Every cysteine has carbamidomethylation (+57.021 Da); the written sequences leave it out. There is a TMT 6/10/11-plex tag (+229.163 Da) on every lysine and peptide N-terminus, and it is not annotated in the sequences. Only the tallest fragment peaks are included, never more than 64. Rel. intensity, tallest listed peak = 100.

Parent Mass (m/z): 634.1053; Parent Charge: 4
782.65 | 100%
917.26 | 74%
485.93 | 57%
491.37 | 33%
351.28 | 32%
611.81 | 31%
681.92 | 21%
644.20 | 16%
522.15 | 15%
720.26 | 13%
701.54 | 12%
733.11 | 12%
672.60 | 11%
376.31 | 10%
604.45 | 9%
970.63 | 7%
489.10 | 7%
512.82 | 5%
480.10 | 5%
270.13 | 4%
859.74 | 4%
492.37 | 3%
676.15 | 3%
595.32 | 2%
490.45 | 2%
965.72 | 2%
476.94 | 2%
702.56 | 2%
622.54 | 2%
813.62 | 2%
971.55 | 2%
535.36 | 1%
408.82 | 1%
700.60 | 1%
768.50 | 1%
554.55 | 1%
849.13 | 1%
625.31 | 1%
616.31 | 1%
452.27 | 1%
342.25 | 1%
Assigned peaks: 376.31 y1+ +K, 491.37 y2+ +D, 604.45 y3+ +L, 701.54 y4+ +P, 351.28 y4++, 970.63 y7+ +PGD, 485.93 y7++, 733.11 b10++, 489.10 b10+++, 782.65 b11++ +V, 522.15 b11+++, 859.74 b13++ +PG, 917.26 b14++ +D, 611.81 b14+++, 965.72 b15++ +P, 644.20 b15+++, 681.92 b16+++ +L, 720.26 b17+++ +D, 492.37 y2+ 13C, 702.56 y4+ 13C, 971.55 y7+ 13C
Leading candidate: SLSVFHHWQIVPGDPLDK, probability 0.99
Chemical formula: C113[13C]8H183N27[15N]2O30
Precursor error: +1.0 ppm
Share of listed intensity explained: 90%
Cleavages seen: 7 of 17
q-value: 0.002
Protein match: 116 kDa U5 small nuclear ribonucleoprotein component (EFTUD2, Q15029)
Position in protein: 897-914
Observed mass: 2532.392 Da

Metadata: The sample was prepared from Homo sapiens. Experimental condition: run type: fraction series; strain: Jurkat; material: cells; health: T-cell acute lymphoblastic leukemia cell line; time: 4 hours; tmt channels: vehicle (DMSO) x3, ALV1 1 µM, ALV2 1 µM; fraction: 12. Proteins were subjected to digestion with trypsin. The fragmentation method was CID, and the measurements were made on Orbitrap Fusion Lumos. Low-resolution MS/MS; allow 0.5 m/z on fragment masses.